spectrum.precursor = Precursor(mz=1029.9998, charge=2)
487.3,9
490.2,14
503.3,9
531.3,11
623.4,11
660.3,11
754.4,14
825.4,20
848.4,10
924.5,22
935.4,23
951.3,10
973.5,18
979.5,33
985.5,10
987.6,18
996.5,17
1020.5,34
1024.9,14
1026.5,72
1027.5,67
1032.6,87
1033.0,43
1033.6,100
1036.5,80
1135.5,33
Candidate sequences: {"IPLAK(+100.02)MAVAESGMGIVEDK": "moderate"}
Precursor neutral mass: 2057.985 Da
Explained peaks:
490.2,y4
623.4,b5
660.3,y6
754.4,b6
825.4,b7
848.4,y8
924.5,b8
935.4,y9
973.5,y18++
1135.5,y11

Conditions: Cleaved with trypsin. Low-resolution MS/MS; allow 0.5 m/z on fragment masses.